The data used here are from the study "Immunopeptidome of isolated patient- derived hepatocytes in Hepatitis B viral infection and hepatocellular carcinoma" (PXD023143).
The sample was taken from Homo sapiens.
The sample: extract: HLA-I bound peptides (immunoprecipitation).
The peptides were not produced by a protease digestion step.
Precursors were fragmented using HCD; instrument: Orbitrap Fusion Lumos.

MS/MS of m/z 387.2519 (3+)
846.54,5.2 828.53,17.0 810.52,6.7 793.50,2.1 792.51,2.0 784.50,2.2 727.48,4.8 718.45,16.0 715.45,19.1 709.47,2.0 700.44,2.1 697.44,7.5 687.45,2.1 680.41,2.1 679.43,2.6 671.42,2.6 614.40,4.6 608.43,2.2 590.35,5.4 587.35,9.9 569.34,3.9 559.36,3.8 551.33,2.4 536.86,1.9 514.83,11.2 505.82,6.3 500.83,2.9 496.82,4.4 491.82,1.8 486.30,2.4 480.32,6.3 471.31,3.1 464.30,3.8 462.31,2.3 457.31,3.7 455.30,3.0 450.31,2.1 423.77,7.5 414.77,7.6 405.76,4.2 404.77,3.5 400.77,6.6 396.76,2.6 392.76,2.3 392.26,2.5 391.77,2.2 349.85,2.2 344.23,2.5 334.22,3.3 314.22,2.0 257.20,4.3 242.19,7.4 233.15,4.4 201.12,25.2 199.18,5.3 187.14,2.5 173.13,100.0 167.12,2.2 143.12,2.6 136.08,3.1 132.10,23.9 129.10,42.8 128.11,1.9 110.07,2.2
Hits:
1) SLIKKGKATTI (confidence 99%)
Mods: none; Calculated mass: 1158.7336 Da; Backbone bonds with an ion: 7 of 10; Precursor neutral mass: 1158.734 Da; Residues whose order the peaks leave open: G6-T9
Identified fragments: 132.10 is y1, 173.13 is a2, 201.12 is b2, 233.15 is y2, 242.19 is int IK, 257.20 is int KK, 314.22 is int KKG, 404.77 is b8-18^2, 414.77 is y8-18^2, 423.77 is y8^2, 455.30 is b9-18^2, 464.30 is b9^2, 471.31 is y9-18^2, 480.32 is y9^2, 505.82 is b10-18^2, 514.83 is b10^2, 536.86 is y10^2, 590.35 is y6, 700.44 is y7-18, 718.45 is y7, 828.53 is y8-18, 846.54 is y8